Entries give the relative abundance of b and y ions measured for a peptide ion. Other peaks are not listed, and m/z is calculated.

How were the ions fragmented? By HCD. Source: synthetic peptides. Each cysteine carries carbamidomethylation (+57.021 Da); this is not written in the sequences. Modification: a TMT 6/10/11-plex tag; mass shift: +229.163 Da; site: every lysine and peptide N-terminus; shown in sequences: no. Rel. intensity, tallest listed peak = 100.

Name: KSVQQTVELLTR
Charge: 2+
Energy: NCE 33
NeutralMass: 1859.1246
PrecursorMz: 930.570
m_z: [679.906, 736.448, 175.119, 502.335, 587.428, 1273.711, 792.990, 1358.804, 615.385, 565.850, 843.514, 674.460, 773.529, 1186.679, 389.251, 901.587, 1029.646, 1471.888, 276.167, 831.493, 959.552, 1229.762, 1087.611, 1686.020, 1130.693]
y: [100, 92, 57, 53, 49, 43, 32, 30, 28, 19, 17, 15, 14, 14, 12, 12, 12, 12, 11, 11, 11, 11, 10, 8, 7]
annotation: ["b8(2+)", "b9(2+)", "y1", "y4", "b1", "y11", "b10(2+)", "b8", "b7(2+)", "b6(2+)", "b11(2+)", "b2", "b3", "y10", "y3", "b4", "b5", "b9", "y2", "y7", "y8", "b7", "y9", "b11", "b6"]

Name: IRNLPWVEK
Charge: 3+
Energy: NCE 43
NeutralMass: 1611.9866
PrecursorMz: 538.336
m_z: [505.318, 604.387, 376.276, 307.203, 412.271, 250.181, 790.466, 887.519, 613.398, 343.254, 363.745, 726.482, 499.355, 1009.614, 554.845, 444.263, 619.366, 823.535, 1108.683]
y: [100, 54, 50, 43, 37, 31, 21, 16, 12, 11, 11, 7, 6, 5, 4, 2, 2, 2, 2]
annotation: ["y2", "y3", "y1", "b3(2+)", "b5(2+)", "b2(2+)", "y4", "y5", "b3", "b1", "b4(2+)", "b4", "b2", "b6", "b7(2+)", "y5(2+)", "b8(2+)", "b5", "b7"]

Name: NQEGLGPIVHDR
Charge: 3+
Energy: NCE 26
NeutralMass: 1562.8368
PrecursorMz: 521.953
m_z: [397.219, 658.336, 368.709, 828.441, 771.420, 736.410, 793.432, 526.273, 427.205, 639.357, 472.272, 601.314, 175.119, 290.146, 453.761, 482.272, 263.640, 695.370, 963.537, 214.106, 1038.578, 637.856, 906.516, 1137.646, 344.213, 320.182]
y: [100, 90, 81, 62, 55, 54, 52, 43, 28, 18, 13, 11, 10, 7, 7, 7, 6, 6, 6, 5, 5, 4, 4, 3, 2, 1]
annotation: ["y7(2+)", "b4", "y6(2+)", "b6", "b5", "y6", "y7", "y4", "y3", "y5", "b2", "b3", "y1", "y2", "y8(2+)", "y9(2+)", "y4(2+)", "b11(2+)", "y9", "y3(2+)", "b8", "b10(2+)", "y8", "b9", "b1", "y5(2+)"]

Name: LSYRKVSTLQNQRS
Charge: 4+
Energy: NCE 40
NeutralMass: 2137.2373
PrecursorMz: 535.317
m_z: [545.671, 583.686, 504.252, 626.372, 502.985, 465.290, 632.311, 745.395, 430.286, 846.443, 933.475, 106.050, 343.254, 695.404, 375.229, 593.350, 390.210, 262.151, 599.337, 753.974, 818.003, 1032.543, 431.608]
y: [100, 84, 78, 68, 59, 57, 51, 43, 38, 35, 30, 27, 27, 24, 22, 19, 16, 14, 14, 14, 14, 14, 11]
annotation: ["b10(3+)", "b11(3+)", "y4", "b12(3+)", "b9(3+)", "b8(3+)", "y5", "y6", "b2", "y7", "y8", "y1", "b1", "y10(2+)", "b4(2+)", "b3", "y3", "y2", "y13(3+)", "b9(2+)", "b10(2+)", "y9", "b7(3+)"]

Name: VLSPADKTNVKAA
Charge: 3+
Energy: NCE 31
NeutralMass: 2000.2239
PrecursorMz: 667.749
m_z: [595.387, 812.472, 837.004, 736.945, 329.239, 780.461, 442.323, 529.355, 635.892, 518.350, 585.368, 652.901, 692.914, 731.461, 742.448, 617.418, 832.509, 697.445]
y: [100, 35, 35, 29, 28, 22, 17, 16, 9, 8, 8, 7, 7, 7, 6, 4, 4, 3]
annotation: ["y7(2+)", "b6", "y12(2+)", "y10(2+)", "b1", "y11(2+)", "b2", "b3", "b8(2+)", "y3", "b7(2+)", "y8(2+)", "b9(2+)", "y5", "b10(2+)", "y4", "y6", "b5"]

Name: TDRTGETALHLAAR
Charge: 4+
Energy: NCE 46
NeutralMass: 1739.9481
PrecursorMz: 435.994
m_z: [175.119, 430.277, 317.193, 445.232, 495.756, 446.245, 531.275, 246.156, 284.172, 567.336, 301.677, 331.218, 380.711, 990.505, 352.200, 587.817, 889.458, 1061.542, 680.420, 602.346]
y: [100, 75, 70, 41, 38, 23, 21, 15, 14, 13, 10, 8, 8, 6, 4, 4, 3, 3, 2, 1]
annotation: ["y1", "y4", "y3", "b6(2+)", "b7(2+)", "b2", "b8(2+)", "y2", "y5(2+)", "y5", "b3(2+)", "b1", "b5(2+)", "b7", "b4(2+)", "b9(2+)", "b6", "b8", "y6", "b3"]

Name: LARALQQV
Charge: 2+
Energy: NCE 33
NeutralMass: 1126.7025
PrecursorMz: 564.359
m_z: [505.819, 441.790, 246.145, 785.463, 343.254, 882.572, 377.760, 321.218, 754.514, 414.291, 118.086, 374.203, 570.393, 558.325, 641.430, 714.426, 1010.631]
y: [100, 43, 23, 22, 18, 14, 13, 9, 8, 7, 5, 5, 4, 3, 3, 3, 3]
annotation: ["b7(2+)", "b6(2+)", "y2", "y7", "b1", "b6", "b5(2+)", "b4(2+)", "b5", "b2", "y1", "y3", "b3", "y5", "b4", "y6", "b7"]

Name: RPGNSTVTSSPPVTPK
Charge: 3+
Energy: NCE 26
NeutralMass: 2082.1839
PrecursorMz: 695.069
m_z: [434.279, 608.828, 1216.648, 770.497, 473.328, 867.550, 805.939, 755.415, 574.376, 565.312, 521.796, 657.354, 477.795, 673.445, 1129.616, 385.752, 471.272, 741.421, 237.168, 376.276, 386.271, 705.881, 941.537, 954.582, 1041.614, 1042.584, 287.692, 421.738, 1142.662]
y: [100, 51, 29, 25, 24, 24, 15, 12, 11, 9, 6, 6, 4, 4, 4, 3, 3, 3, 2, 2, 2, 2, 2, 2, 2, 2, 1, 1, 1]
annotation: ["y6(2+)", "b10(2+)", "b10", "y5", "y2", "y6", "b14(2+)", "b13(2+)", "y3", "b9(2+)", "b8(2+)", "b11(2+)", "y7(2+)", "y4", "b9", "y5(2+)", "b7(2+)", "b5", "y2(2+)", "y1", "b1", "b12(2+)", "b7", "y7", "y8", "b8", "y3(2+)", "b6(2+)", "y9"]

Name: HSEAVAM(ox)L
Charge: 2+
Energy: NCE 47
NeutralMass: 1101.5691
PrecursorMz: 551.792
m_z: [654.341, 583.304, 327.674, 367.229, 753.409, 454.261, 279.137, 824.446, 132.102]
y: [100, 86, 60, 37, 27, 22, 11, 8, 4]
annotation: ["b4", "b3", "b4(2+)", "b1", "b5", "b2", "y2", "b6", "y1"]

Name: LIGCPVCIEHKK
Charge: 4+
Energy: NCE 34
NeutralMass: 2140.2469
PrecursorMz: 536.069
m_z: [636.879, 673.390, 556.863, 500.321, 435.800, 490.295, 513.360, 734.939, 424.921, 686.413, 456.338, 367.270, 376.276, 869.512, 343.254, 290.869, 371.578, 1029.542, 457.944, 543.639, 589.333]
y: [100, 53, 35, 32, 24, 17, 17, 14, 12, 11, 8, 7, 6, 6, 5, 3, 2, 2, 1, 1, 1]
annotation: ["y6(2+)", "b4", "y5(2+)", "y4(2+)", "y3(2+)", "y8(3+)", "b3", "y8(2+)", "y6(3+)", "y7(2+)", "b2", "y2(2+)", "y1", "b6", "b1", "y3(3+)", "y5(3+)", "b7", "y7(3+)", "y9(3+)", "b11(3+)"]

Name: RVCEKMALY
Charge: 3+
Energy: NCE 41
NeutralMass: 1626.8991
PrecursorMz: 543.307
m_z: [631.859, 774.413, 182.081, 645.370, 667.378, 566.339, 387.710, 386.271, 193.639, 295.165, 485.340, 323.189, 854.501, 723.920]
y: [100, 80, 70, 65, 53, 51, 32, 27, 26, 25, 18, 8, 8, 7]
annotation: ["b6(2+)", "b4", "y1", "b3", "b7(2+)", "b5(2+)", "b4(2+)", "b1", "b1(2+)", "y2", "b2", "b3(2+)", "y5", "b8(2+)"]

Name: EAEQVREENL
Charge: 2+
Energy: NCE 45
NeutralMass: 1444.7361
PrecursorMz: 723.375
m_z: [687.351, 559.292, 359.213, 430.250, 786.419, 660.331, 1087.538, 887.458, 600.807, 471.764, 759.400, 1016.501, 246.145, 132.102, 657.828]
y: [100, 84, 54, 43, 29, 14, 14, 11, 10, 9, 9, 7, 5, 4, 4]
annotation: ["b4", "b3", "b1", "b2", "b5", "y5", "y9", "y7", "b8(2+)", "b6(2+)", "y6", "y8", "y2", "y1", "b9(2+)"]

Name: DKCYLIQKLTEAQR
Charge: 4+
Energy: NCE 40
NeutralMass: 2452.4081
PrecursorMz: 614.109
m_z: [569.820, 175.119, 513.278, 579.683, 374.215, 626.362, 694.074, 345.197, 431.746, 658.398, 760.439, 601.856, 604.305, 703.747, 717.389, 617.377, 651.060, 690.391, 717.753, 351.731, 537.827, 714.940, 876.487, 503.257, 796.472, 1138.633]
y: [100, 92, 75, 58, 50, 50, 50, 42, 42, 42, 42, 33, 33, 33, 33, 25, 25, 25, 25, 17, 17, 17, 17, 8, 8, 8]
annotation: ["b5(2+)", "y1", "b4(2+)", "b8(3+)", "y3", "b6(2+)", "b11(3+)", "b1", "b3(2+)", "y9(2+)", "b13(3+)", "y8(2+)", "y5", "y13(3+)", "y6", "b9(3+)", "b10(3+)", "b7(2+)", "b12(3+)", "b2(2+)", "y7(2+)", "y10(2+)", "y12(2+)", "y4", "y11(2+)", "b5"]

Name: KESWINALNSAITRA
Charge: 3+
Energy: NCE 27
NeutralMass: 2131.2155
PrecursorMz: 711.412
m_z: [551.837, 644.377, 700.919, 608.858, 732.400, 495.295, 1030.564, 358.739, 757.940, 845.484, 402.255, 618.357, 916.521, 801.456, 836.975, 1143.648, 531.325, 893.517, 347.204]
y: [100, 92, 73, 65, 58, 42, 38, 32, 32, 27, 18, 18, 18, 15, 15, 15, 12, 10, 7]
annotation: ["b5(2+)", "b7(2+)", "b8(2+)", "b6(2+)", "y7", "b4(2+)", "y10", "b2(2+)", "b9(2+)", "y8", "b3(2+)", "y6", "y9", "b10(2+)", "b11(2+)", "y11", "y5", "b12(2+)", "y3"]